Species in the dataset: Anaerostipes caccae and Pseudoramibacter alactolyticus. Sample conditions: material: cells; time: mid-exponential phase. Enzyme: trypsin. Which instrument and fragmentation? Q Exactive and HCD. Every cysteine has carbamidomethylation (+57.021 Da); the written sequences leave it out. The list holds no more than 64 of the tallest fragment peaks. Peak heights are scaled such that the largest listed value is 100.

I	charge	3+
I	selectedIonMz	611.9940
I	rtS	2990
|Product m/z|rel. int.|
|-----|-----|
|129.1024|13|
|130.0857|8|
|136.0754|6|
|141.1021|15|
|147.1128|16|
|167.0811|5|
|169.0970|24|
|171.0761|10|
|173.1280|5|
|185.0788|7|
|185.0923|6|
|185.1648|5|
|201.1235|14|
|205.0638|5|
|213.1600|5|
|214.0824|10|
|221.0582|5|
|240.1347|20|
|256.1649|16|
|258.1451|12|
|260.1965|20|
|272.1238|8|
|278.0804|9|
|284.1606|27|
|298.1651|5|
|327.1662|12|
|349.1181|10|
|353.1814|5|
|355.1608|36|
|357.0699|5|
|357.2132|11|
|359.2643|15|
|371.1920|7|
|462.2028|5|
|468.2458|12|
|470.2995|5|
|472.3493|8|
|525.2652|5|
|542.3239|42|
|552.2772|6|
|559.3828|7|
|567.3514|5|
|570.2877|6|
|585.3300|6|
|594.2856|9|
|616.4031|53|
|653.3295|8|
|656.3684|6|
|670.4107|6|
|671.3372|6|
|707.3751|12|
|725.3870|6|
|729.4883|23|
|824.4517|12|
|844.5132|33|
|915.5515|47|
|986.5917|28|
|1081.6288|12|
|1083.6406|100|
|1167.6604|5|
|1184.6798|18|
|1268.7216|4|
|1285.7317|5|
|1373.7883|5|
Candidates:
- M(diox)GGALSTTPAADLGSIVIK - high, 85%
- anything else - very low, 15%
Theoretical neutral mass: 1832.9554 Da | Bonds covered: 17 of 18 | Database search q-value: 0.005 | Order not shown by the fragments: M1-G2
Annotation:
| m/z | ion |
|---|---|
| 129.10 | y1-H2O |
| 130.09 | y1-NH3 |
| 141.10 | int(PA-CO) |
| 147.11 | y1 |
| 169.10 | int(PA) |
| 173.13 | int(LS-CO) |
| 185.16 | int(IV-CO) |
| 201.12 | int(LS) |
| 213.16 | int(IV) |
| 221.06 | b2 |
| 240.13 | int(PAA) |
| 258.15 | int(LGS) |
| 260.20 | y2 |
| 278.08 | b3 |
| 349.12 | b4 |
| 355.16 | int(PAAD) |
| 357.21 | int(GSIV) |
| 359.26 | y3 |
| 371.19 | int(TTPA) |
| 462.20 | b5 |
| 468.25 | int(PAADL) |
| 472.35 | y4 |
| 525.27 | int(PAADLG) |
| 542.32 | y11++ |
| 559.38 | y5 |
| 616.40 | y6 |
| 729.49 | y7 |
| 844.51 | y8 |
| 915.55 | y9 |
| 986.59 | y10 |
| 1083.64 | y11 |
| 1167.66 | y12-NH3 |
| 1184.68 | y12 |
| 1268.72 | y13-NH3 |
| 1285.73 | y13 |